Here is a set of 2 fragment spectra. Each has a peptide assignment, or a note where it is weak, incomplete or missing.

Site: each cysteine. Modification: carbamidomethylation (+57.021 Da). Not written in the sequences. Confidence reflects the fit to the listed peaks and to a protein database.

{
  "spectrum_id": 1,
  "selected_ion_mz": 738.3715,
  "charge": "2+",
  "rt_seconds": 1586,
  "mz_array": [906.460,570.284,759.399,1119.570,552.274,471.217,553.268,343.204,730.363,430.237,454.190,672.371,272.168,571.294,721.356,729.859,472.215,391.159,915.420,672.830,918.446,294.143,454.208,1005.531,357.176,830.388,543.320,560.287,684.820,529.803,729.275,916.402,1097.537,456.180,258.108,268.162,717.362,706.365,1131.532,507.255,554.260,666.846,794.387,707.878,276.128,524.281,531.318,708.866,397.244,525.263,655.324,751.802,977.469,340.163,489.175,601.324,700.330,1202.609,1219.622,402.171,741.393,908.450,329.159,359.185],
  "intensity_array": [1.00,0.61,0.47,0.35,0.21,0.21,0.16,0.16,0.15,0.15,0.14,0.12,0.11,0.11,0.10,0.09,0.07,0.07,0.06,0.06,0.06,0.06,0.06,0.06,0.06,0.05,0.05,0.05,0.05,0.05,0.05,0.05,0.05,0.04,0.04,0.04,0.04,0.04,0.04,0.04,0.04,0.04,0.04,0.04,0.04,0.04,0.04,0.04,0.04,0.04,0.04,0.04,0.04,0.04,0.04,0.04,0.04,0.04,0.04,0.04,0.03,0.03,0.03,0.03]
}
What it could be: {"[+42.0106]-TNVNVFSELSAPR": 0.70}
Peaks accounted for: {"258.108": "b2", "272.168": "y2", "343.204": "y3", "357.176": "b3", "430.237": "y4", "454.190": "b4-NH3", "471.217": "b4", "543.320": "y5", "552.274": "b5-H2O", "553.268": "b5-NH3", "560.287": "y10++", "570.284": "b5", "655.324": "y6-NH3", "666.846": "y12++", "672.371": "y6", "700.330": "b6-NH3", "717.362": "b6", "729.859": "parent-NH3++", "730.363": "parent-NH3++ 13C", "741.393": "y7-H2O", "759.399": "y7", "906.460": "y8", "915.420": "b8-H2O", "916.402": "b8-NH3", "1005.531": "y9", "1119.570": "y10"}

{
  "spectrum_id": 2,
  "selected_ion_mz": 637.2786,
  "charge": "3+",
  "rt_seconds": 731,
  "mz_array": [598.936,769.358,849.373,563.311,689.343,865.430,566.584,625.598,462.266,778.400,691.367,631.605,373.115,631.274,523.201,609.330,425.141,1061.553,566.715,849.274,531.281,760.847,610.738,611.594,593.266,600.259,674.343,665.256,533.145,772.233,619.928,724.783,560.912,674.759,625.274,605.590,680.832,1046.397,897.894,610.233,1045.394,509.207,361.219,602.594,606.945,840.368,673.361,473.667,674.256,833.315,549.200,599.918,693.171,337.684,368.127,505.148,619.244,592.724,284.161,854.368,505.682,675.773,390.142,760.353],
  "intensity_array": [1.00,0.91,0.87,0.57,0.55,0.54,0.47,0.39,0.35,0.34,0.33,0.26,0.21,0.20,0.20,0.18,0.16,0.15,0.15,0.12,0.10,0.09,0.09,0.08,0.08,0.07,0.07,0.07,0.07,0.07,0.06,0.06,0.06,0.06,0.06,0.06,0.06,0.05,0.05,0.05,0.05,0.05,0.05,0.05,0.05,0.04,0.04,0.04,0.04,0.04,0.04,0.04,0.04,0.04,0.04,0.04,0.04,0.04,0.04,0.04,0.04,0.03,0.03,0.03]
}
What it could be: {"DPCCCRPVSSTQTVSR": 0.60, "DPCCCRPVSSQTTVSR": 0.40}
The order of two neighbouring residues is in doubt.
Peaks accounted for for the first candidate: {"284.161": "int(PVS)", "361.219": "y3", "373.115": "b3", "425.141": "b6++", "462.266": "y4", "473.667": "b7++", "505.148": "a4", "523.201": "b8++", "531.281": "y10++", "533.145": "b4", "566.584": "y14+++", "566.715": "b9++", "598.936": "y15+++", "609.330": "y11++", "610.233": "b10++", "631.274": "parent-H2O+++", "631.605": "parent-NH3+++", "673.361": "y6-H2O", "674.343": "y6-NH3", "680.832": "y12-NH3++", "689.343": "y12++", "691.367": "y6", "693.171": "b5", "724.783": "b12++", "760.353": "y13-H2O++", "760.847": "y13-NH3++", "769.358": "y13++", "778.400": "y7", "840.368": "y14-H2O++", "849.274": "b6", "849.373": "y14++", "865.430": "y8", "897.894": "y15++", "1045.394": "b8", "1046.397": "b8 13C", "1061.553": "y10"}

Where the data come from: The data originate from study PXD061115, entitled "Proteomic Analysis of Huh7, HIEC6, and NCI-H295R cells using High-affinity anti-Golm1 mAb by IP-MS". The sample derives from Homo sapiens. Immunoprecipitation coupled to mass spectrometry was used to find proteins interacting with Golm1 (GP73). A high-affinity anti-Golm1 monoclonal antibody or control IgG was used to pull down proteins from human cell line lysates, and proteins enriched in or exclusive to the Golm1 pull-down were considered putative partners. Recorded for this sample: strain: HIEC-6; treatment: control IgG pull-down; extract: immunoprecipitation. Protein digestion was performed with trypsin. Recorded on Bruker Daltonics timsTOF series.